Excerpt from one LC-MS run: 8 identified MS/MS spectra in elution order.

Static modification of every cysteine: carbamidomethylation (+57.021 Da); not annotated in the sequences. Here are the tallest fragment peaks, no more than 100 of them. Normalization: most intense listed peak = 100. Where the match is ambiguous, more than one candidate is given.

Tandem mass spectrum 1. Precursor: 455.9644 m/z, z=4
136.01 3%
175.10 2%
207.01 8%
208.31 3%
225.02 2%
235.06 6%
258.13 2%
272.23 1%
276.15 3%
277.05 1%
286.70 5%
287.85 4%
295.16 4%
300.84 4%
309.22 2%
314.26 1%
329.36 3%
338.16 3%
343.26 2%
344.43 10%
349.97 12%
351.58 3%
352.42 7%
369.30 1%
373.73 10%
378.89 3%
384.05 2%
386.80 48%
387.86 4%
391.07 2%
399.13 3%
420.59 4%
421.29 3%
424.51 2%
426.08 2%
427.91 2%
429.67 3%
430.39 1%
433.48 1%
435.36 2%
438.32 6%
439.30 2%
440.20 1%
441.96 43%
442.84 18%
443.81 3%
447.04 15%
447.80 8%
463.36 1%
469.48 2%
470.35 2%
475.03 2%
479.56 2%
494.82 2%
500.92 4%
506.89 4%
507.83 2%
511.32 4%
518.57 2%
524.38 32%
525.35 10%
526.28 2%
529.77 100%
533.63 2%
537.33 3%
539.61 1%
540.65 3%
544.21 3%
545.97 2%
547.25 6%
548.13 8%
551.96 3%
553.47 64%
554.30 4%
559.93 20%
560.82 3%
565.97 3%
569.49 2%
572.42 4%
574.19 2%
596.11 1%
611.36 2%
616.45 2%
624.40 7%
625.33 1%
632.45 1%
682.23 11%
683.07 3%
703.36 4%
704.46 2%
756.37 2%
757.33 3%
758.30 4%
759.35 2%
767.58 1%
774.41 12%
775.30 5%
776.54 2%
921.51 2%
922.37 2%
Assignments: 572.42 -> y5+; 386.80 -> y7++; 524.38 -> y9++; 349.97 -> y9+++; 559.93 -> y10++; 373.73 -> y10+++; 624.40 -> y11++; 682.23 -> y12++; 529.77 -> y14+++; 553.47 -> y15+++; 235.06 -> b2+; 574.19 -> b5+; 703.36 -> b6+; 774.41 -> b7+; 441.96 -> y8-H2O++; 207.01 -> a2+; 704.46 -> b6+ isotope
Interpretation: YASHDEAFQAEGSRPR (0.99)
Cleavages seen: 8 of 15; Taxon: Canis lupus

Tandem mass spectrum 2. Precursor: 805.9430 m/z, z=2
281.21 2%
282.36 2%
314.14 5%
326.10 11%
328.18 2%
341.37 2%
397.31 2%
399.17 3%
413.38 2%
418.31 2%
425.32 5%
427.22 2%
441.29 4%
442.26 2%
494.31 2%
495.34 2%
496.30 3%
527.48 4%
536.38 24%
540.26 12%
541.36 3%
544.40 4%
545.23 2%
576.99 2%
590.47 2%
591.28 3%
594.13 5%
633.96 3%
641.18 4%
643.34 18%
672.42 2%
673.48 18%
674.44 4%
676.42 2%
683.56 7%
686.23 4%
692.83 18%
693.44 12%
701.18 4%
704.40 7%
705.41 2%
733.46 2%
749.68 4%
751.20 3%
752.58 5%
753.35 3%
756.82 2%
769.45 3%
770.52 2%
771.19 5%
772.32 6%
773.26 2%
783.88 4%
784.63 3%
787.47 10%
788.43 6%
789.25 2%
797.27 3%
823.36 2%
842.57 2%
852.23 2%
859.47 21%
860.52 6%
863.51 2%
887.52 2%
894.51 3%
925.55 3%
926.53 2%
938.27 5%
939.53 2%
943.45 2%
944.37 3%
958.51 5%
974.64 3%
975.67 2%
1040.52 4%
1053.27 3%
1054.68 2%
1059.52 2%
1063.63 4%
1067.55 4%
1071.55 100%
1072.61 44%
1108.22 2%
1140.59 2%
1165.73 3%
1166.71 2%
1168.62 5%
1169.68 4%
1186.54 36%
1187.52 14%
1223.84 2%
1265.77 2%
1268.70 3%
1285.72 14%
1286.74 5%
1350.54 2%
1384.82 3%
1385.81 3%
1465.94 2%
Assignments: 544.40 -> y4+; 673.48 -> y5+; 859.47 -> y7+; 1071.55 -> y9+; 536.38 -> y9++; 1186.54 -> y10+; 1285.72 -> y11+; 643.34 -> y11++; 1384.82 -> y12+; 692.83 -> y12++; 326.10 -> b3+; 425.32 -> b4+; 540.26 -> b5+; 752.58 -> b7+; 1067.55 -> b10+; 1168.62 -> y10-H2O+; 1268.70 -> y11-NH3+; 397.31 -> a4+; 541.36 -> b5+ isotope; 674.44 -> y5+ isotope; 860.52 -> y7+ isotope; 1072.61 -> y9+ isotope; 1187.52 -> y10+ isotope; 1286.74 -> y11+ isotope; 1385.81 -> y12+ isotope
Interpretation: LLVVDPDADERLQK (0.99)
Cleavages seen: 7 of 13

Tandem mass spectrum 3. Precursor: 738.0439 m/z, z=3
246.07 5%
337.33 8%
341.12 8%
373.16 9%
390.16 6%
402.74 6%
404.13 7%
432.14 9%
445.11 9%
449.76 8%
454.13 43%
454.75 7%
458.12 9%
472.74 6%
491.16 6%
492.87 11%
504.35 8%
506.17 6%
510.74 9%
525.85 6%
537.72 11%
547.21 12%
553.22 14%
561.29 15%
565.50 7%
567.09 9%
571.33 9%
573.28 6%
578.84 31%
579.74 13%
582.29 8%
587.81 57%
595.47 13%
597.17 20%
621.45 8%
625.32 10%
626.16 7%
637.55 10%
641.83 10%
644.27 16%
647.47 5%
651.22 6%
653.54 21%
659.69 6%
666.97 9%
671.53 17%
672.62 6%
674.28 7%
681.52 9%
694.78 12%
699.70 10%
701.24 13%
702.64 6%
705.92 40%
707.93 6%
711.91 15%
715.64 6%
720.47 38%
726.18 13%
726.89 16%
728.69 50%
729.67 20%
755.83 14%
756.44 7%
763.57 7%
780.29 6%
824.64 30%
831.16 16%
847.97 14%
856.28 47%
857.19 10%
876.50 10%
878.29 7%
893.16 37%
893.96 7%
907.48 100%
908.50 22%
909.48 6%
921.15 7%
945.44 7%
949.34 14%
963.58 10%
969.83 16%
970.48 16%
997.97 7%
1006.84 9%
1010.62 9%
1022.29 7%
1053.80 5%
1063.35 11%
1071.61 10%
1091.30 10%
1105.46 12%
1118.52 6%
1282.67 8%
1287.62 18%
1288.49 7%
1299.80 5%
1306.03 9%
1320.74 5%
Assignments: 390.16 -> y3+; 553.22 -> y4+; 681.52 -> y5+; 907.48 -> y7+; 454.13 -> y7++; 510.74 -> y8++; 561.29 -> y9++; 755.83 -> y12++; 824.64 -> y13++; 893.16 -> y14++; 1006.84 -> y16++; 671.53 -> y16+++; 597.17 -> b10++; 653.54 -> b11++; 373.16 -> y3-NH3+; 547.21 -> b5-H2O+; 945.44 -> b8-NH3+; 587.81 -> b10-H2O++; 1287.62 -> b11-H2O+; 1010.62 -> b17-H2O++; 908.50 -> y7+ isotope; 1288.49 -> b11-H2O+ isotope
Interpretation: EANIHHFIETLPEKYNTR (0.99)
Cleavages seen: 10 of 17

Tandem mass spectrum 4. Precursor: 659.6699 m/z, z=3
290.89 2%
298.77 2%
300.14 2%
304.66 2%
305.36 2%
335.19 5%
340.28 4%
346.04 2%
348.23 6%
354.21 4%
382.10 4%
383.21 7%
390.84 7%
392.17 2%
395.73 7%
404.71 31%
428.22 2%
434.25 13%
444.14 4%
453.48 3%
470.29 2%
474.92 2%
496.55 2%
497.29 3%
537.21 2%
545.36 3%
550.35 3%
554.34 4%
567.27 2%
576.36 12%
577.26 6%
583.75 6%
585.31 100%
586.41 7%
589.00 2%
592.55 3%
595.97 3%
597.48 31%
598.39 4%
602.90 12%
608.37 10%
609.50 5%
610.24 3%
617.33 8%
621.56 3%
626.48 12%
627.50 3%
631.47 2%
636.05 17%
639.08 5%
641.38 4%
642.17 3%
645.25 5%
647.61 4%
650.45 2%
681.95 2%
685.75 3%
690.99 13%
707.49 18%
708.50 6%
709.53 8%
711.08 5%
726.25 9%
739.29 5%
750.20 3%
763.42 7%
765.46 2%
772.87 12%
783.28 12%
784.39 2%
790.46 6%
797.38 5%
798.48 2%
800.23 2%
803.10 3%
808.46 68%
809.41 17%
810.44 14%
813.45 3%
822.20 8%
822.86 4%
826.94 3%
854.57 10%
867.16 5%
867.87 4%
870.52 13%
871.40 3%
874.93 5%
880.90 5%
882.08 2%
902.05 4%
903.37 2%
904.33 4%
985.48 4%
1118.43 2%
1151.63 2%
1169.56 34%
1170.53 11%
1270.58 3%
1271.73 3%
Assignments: 335.19 -> y2+; 434.25 -> y3+; 597.48 -> y4+; 726.25 -> y5+; 783.28 -> y6+; 870.52 -> y7+; 985.48 -> y8+; 1169.56 -> y10+; 585.31 -> y10++; 1270.58 -> y11+; 636.05 -> y11++; 854.57 -> y15++; 383.21 -> b3+; 608.37 -> b5+; 707.49 -> b6+; 808.46 -> b7+; 404.71 -> b7++; 626.48 -> b12++; 690.99 -> b13++; 772.87 -> b14++; 822.20 -> b15++; 576.36 -> y10-H2O++; 598.39 -> y4+ isotope; 609.50 -> b5+ isotope; 708.50 -> b6+ isotope; 784.39 -> y6+ isotope; 809.41 -> b7+ isotope; 871.40 -> y7+ isotope; 1170.53 -> y10+ isotope
Interpretation: LRLPQVTPSDSGEYVCR (0.99)
Cleavages seen: 12 of 16

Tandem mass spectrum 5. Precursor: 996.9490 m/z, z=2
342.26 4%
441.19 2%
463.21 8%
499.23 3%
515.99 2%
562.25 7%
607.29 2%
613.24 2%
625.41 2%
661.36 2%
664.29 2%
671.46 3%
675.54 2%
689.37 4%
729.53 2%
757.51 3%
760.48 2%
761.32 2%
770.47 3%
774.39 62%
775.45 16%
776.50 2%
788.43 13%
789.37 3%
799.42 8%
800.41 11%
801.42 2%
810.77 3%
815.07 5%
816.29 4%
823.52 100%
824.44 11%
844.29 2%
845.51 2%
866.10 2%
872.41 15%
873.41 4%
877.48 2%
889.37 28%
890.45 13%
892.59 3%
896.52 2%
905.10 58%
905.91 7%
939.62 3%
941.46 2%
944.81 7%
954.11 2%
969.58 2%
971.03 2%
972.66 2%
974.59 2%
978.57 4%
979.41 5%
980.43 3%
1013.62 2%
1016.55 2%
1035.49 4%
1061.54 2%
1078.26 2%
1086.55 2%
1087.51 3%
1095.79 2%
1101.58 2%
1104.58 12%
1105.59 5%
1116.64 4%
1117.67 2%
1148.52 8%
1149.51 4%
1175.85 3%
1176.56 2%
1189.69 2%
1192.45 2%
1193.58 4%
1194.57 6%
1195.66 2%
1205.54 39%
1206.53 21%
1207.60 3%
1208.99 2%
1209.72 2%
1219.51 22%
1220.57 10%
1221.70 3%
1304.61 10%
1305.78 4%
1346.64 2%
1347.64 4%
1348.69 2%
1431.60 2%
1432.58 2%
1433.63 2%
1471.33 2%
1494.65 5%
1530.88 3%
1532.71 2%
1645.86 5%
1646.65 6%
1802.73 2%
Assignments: 463.21 -> y3+; 562.25 -> y4+; 774.39 -> y6+; 889.37 -> y7+; 1148.52 -> y9+; 1205.54 -> y10+; 1304.61 -> y11+; 1433.63 -> y12+; 1645.86 -> y14+; 823.52 -> y14++; 905.10 -> y15++; 689.37 -> b6+; 788.43 -> b7+; 845.51 -> b8+; 1104.58 -> b10+; 1219.51 -> b11+; 1431.60 -> b13+; 872.41 -> y7-NH3+; 671.46 -> b6-H2O+; 770.47 -> b7-H2O+; 1086.55 -> b10-H2O+; 775.45 -> y6+ isotope; 789.37 -> b7+ isotope; 873.41 -> y7-NH3+ isotope; 890.45 -> y7+ isotope; 1105.59 -> b10+ isotope; 1149.51 -> y9+ isotope; 1206.53 -> y10+ isotope; 1220.57 -> b11+ isotope; 1305.78 -> y11+ isotope; 1432.58 -> b13+ isotope
Interpretation: ALYPDEVGCVDPDVCQR (0.99)
Cleavages seen: 10 of 16

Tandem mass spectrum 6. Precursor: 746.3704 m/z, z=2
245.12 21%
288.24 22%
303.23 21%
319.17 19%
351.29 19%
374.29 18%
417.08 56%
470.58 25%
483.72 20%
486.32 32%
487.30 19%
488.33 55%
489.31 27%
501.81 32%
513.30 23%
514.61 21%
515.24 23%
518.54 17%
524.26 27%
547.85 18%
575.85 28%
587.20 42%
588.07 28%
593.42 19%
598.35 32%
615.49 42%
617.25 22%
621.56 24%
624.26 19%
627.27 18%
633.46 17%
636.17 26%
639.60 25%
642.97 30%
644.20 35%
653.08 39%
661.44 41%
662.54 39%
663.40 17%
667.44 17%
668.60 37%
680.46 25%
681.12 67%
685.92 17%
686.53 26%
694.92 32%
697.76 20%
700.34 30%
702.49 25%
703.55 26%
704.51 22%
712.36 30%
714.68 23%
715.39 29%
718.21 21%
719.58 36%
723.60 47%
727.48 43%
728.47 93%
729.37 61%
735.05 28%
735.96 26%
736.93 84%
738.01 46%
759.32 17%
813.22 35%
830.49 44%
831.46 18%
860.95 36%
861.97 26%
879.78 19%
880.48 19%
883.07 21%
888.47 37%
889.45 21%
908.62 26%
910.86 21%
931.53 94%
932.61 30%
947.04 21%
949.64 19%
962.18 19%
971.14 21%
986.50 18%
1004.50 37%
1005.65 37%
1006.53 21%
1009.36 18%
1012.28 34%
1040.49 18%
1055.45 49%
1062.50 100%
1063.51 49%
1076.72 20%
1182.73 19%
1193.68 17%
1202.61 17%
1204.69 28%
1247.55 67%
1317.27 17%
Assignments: 288.24 -> y2+; 417.08 -> y3+; 488.33 -> y4+; 587.20 -> y5+; 715.39 -> y6+; 830.49 -> y7+; 931.53 -> y8+; 1062.50 -> y9+; 1247.55 -> y11+; 681.12 -> y12++; 245.12 -> b2+; 1004.50 -> b9+; 1204.69 -> b11+; 759.32 -> b7-H2O+; 986.50 -> b9-H2O+; 831.46 -> y7+ isotope; 932.61 -> y8+ isotope; 1063.51 -> y9+ isotope
Interpretation: MLGQMTDQVAELR (0.99)
Cleavages seen: 10 of 12

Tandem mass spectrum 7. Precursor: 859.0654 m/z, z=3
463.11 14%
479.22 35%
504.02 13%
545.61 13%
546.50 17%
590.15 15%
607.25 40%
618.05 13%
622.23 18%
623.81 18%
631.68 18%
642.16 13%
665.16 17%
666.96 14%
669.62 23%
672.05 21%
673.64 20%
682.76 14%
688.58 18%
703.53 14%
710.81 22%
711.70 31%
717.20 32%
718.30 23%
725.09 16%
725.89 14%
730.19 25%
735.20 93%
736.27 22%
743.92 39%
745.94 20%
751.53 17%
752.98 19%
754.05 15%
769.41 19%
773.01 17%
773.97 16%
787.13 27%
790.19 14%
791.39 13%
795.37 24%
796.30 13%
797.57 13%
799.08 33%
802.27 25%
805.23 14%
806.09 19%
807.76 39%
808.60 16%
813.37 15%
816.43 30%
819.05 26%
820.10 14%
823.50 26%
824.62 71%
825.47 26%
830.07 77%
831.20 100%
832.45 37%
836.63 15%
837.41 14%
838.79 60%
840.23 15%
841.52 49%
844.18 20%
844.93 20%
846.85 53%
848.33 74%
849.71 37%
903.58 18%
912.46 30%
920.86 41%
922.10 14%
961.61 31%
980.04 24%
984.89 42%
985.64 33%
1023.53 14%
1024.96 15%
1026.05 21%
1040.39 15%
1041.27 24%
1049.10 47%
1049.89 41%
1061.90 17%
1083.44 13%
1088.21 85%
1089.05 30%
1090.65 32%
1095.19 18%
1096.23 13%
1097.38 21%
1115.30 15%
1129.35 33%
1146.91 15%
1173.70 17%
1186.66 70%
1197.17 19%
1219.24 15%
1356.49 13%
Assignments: 479.22 -> y4+; 607.25 -> y5+; 735.20 -> y6+; 848.33 -> y7+; 961.61 -> y8+; 1090.65 -> y9+; 1095.19 -> y19++; 1083.44 -> b10+; 1356.49 -> b13+; 807.76 -> b15++; 920.86 -> b17++; 984.89 -> b18++; 1049.10 -> b19++; 1129.35 -> b20++; 1186.66 -> b21++; 736.27 -> y6+ isotope
Interpretation: NASNPLAHYDTTAEEILQQCDGK (0.99)
Cleavages seen: 11 of 22

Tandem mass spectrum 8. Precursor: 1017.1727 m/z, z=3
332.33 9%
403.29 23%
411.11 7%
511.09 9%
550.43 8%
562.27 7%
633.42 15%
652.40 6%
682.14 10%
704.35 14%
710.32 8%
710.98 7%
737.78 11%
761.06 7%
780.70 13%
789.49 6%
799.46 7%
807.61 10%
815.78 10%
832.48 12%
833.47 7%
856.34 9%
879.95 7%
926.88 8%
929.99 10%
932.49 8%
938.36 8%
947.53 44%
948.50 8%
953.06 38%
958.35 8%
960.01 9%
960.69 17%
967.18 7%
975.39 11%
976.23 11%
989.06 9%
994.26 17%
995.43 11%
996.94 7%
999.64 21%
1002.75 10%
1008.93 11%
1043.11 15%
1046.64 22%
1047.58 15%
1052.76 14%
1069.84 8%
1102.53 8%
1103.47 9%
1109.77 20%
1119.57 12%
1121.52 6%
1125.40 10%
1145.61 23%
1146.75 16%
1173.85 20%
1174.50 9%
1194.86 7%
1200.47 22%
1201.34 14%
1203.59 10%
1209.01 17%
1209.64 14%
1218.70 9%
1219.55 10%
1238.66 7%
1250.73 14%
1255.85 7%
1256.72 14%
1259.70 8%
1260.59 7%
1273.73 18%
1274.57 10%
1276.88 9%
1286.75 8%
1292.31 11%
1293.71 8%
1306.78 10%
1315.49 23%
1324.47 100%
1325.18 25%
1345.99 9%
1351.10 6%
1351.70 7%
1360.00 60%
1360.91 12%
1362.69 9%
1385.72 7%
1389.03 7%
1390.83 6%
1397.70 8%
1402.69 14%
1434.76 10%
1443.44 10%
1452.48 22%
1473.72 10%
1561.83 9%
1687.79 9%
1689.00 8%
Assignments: 332.33 -> y3+; 403.29 -> y4+; 633.42 -> y6+; 704.35 -> y7+; 832.48 -> y8+; 947.53 -> y9+; 1046.64 -> y10+; 1145.61 -> y11+; 1273.73 -> y12+; 1687.79 -> y17+; 550.43 -> b5+; 511.09 -> b10++; 1119.57 -> b11+; 1362.69 -> b14+; 682.14 -> b14++; 710.32 -> b15++; 789.49 -> b17++; 953.06 -> b20++; 1002.75 -> b21++; 1109.77 -> b23++; 1173.85 -> b24++; 1259.70 -> b26++; 1324.47 -> b27++; 1360.00 -> b28++; 1256.72 -> y12-NH3+; 932.49 -> b9-NH3+; 1102.53 -> b11-NH3+; 1443.44 -> b30-H2O++; 780.70 -> y15++ or b17-H2O++; 1250.73 -> y26++ or b26-H2O++; 1452.48 -> b30++ or y30-H2O++; 833.47 -> y8+ isotope; 948.50 -> y9+ isotope; 1047.58 -> y10+ isotope; 1146.75 -> y11+ isotope; 1274.57 -> y12+ isotope
Interpretation: QHVQGAAQEAVTAAGASAQQVVDQATEAGQK (0.99)
Cleavages seen: 16 of 30; Taxon: Canis lupus

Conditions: The sample comes from Canis lupus familiaris. EVs from conditioned medium isolated by differential ultracentrifugation (143,000 x g); reduced, alkylated, trypsin-digested with deoxycholate, Strata-X cleanup; nano-LC C18 5–50% acetonitrile gradient on Orbitrap Elite. Proteins were proteolysed with trypsin. MS instrument: LTQ Orbitrap Elite. Fragment m/z values are accurate only to about 0.5.